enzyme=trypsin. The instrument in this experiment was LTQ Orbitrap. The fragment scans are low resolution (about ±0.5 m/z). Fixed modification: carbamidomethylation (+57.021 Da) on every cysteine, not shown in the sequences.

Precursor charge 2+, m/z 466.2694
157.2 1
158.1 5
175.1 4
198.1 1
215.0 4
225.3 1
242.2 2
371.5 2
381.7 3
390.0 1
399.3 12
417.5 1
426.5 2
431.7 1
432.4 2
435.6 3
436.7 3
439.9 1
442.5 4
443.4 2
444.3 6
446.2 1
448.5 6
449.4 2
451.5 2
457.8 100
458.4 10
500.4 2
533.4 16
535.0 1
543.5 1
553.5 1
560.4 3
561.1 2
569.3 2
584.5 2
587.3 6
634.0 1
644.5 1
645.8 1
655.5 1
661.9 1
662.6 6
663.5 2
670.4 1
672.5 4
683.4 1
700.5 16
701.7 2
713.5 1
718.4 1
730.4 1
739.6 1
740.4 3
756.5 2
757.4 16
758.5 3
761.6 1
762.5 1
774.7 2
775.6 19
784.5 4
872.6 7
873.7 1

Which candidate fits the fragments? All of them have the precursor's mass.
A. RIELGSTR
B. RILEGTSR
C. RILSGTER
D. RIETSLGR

D; RIETSLGR.

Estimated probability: 0.99
Peaks accounted for: 158.1 y1-NH3, 175.1 y1, 399.3 b3, 533.4 y5, 569.3 b5-H2O, 587.3 b5, 672.5 a6, 700.5 b6, 701.7 b6 13C, 740.4 b7-NH3, 757.4 b7, 775.6 y7